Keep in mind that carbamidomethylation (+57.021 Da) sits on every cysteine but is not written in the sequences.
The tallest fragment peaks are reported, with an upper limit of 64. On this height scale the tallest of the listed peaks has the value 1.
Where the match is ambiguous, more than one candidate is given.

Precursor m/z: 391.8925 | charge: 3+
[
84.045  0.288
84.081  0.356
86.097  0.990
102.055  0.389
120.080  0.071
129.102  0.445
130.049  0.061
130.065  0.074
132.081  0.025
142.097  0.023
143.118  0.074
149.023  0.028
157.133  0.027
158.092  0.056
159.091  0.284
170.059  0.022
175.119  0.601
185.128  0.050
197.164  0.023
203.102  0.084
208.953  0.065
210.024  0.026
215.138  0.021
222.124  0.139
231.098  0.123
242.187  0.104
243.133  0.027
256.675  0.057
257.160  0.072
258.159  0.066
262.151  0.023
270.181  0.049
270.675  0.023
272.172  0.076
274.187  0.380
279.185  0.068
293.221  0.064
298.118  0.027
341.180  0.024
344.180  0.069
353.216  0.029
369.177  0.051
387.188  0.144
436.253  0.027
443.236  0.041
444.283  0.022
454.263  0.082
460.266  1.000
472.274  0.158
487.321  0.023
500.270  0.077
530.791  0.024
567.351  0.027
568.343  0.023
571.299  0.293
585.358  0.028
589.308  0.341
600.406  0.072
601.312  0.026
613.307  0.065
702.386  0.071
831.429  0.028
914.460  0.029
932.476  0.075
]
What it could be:
- LKTELEWVR: near certain
Chemical formula: C54H88N14O15
Calculated monoisotopic mass: 1172.6554 Da
Explained intensity: 76%
Cleavages seen: 8 of 8
Species: Amycolatopsis mediterranei
Precursor neutral mass: 1172.656 Da
Stretches of unproven order: none
Fragment ions:
immonium E-H2O	84.05
immonium K-NH3	84.08
immonium L/I	86.10
immonium E	102.06
y(1)-NH3	158.09
immonium W	159.09
y(1)	175.12
int. TE-CO	203.10
int. EL-CO	215.14
y(3)-NH3^2	222.12
int. TE	231.10
b(2)	242.19
int. EL	243.13
y(2)-NH3	257.16
y(2)	274.19
int. TEL	344.18
y(3)-NH3	443.24
a(4)	444.28
b(4)-H2O	454.26
y(3)	460.27
b(4)	472.27
b(8)^2	500.27
y(8)^2	530.79
b(5)-H2O	567.35
y(4)-H2O	571.30
b(5)	585.36
y(4)	589.31
y(5)	702.39
y(6)	831.43
y(7)-H2O	914.46
y(7)	932.48

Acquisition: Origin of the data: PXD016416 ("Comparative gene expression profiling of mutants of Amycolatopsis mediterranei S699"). The sample was obtained from Amycolatopsis mediterranei S699. The sample: material: cells. Digestion protease: trypsin. Mass spectrometer used: Q Exactive.